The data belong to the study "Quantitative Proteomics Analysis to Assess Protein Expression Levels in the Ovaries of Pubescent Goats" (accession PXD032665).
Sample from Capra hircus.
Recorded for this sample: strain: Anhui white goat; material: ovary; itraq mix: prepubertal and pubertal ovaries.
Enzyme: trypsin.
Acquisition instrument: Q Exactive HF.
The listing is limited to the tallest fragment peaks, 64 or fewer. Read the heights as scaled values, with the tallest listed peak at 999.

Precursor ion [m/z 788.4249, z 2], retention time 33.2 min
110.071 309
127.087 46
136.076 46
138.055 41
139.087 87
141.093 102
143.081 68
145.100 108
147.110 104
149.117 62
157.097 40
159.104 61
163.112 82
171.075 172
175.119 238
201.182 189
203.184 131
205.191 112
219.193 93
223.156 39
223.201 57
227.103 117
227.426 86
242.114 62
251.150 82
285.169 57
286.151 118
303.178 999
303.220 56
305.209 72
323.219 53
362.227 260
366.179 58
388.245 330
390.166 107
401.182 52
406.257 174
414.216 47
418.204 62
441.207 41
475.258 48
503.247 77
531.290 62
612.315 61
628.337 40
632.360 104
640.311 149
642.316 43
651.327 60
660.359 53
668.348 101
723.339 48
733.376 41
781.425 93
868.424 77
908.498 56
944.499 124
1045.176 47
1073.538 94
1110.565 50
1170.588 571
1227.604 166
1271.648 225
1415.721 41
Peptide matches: {"(itraq8)-TPEYLHIDQR": "99%"}
Chemical formula: C63[13C]7H110N19[15N]O21 | Calculated monoisotopic mass: 1574.8360 Da | Share of listed intensity explained: 54% | Bond coverage: 9 of 9 | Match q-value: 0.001 | Protein match: GTP-binding protein 1 (GTPBP1, A0A452EQP5) | Observed mass: 1574.835 Da
Assigned peaks:
110.071 H immonium
136.076 Y immonium
175.119 y1
223.156 LH-CO internal
227.103 PE internal
251.150 LH internal
285.169 y2-H2O
286.151 y2-NH3
303.178 y2
366.179 HID internal
390.166 PEY internal
401.182 y3-NH3
406.257 b1
414.216 YLH internal
418.204 y3
503.247 PEYL internal
531.290 y4
628.337 b8-H2O^2
632.360 b3
640.311 PEYLH internal
651.327 y5-NH3
668.348 y5
781.425 y6
908.498 b5
944.499 y7
1073.538 y8
1170.588 y9